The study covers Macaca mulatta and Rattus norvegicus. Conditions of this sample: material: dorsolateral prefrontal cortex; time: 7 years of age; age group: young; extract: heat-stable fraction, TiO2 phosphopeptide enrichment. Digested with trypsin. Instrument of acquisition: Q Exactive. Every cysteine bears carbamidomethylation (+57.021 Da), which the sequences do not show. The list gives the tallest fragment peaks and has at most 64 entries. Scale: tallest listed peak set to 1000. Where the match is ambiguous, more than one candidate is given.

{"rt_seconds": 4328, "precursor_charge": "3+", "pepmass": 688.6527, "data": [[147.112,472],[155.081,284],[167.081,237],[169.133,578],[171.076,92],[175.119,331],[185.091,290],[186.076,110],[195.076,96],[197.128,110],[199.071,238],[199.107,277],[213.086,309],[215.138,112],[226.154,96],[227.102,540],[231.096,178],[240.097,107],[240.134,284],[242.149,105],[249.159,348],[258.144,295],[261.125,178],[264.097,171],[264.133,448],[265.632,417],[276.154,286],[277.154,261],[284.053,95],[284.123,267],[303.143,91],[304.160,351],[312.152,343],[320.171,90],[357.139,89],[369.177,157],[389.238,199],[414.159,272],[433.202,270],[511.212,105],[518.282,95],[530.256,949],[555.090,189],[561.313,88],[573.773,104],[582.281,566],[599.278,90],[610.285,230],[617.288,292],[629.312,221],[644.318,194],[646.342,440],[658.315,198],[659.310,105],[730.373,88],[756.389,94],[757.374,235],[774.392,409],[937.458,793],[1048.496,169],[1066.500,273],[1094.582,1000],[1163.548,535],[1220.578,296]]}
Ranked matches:
#1 Q[Deamidated]TSGGPVDTGPEYQQELEK, 0.85
#2 QTSGGPVDTGPEYQQELEK as its M+1 isotope, 0.10
Deamidation and a 13C precursor both add about 1 Da.
Modified residues: deamidation on Q1 | Molecular formula: C87H134N22O36 | Theoretical neutral mass: 2062.9331 Da | Error: +1.5 ppm | Intensity explained: 43% | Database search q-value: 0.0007 | Order not shown by the fragments: Q1-T2, S3-T9
Assigned peaks, assuming the first: y7 (937.46); y9++ (582.28); y9 (1163.55); y1 (147.11); y5 (646.34); y6 (774.39); int PVD (312.15); b2-H2O (213.09); y10 (1220.58); y2-H2O (258.14); y2 (276.15); y8 (1066.50); b5-H2O (414.16); int GPE (284.12); y6-NH3 (757.37); b7-H2O (610.29); y5-NH3 (629.31); y3 (389.24); b2 (231.10); y8-H2O (1048.50); int GPVD (369.18); b6-H2O (511.21); y9-NH3++ (573.77); y4 (518.28); y6-H2O (756.39); b4-H2O (357.14)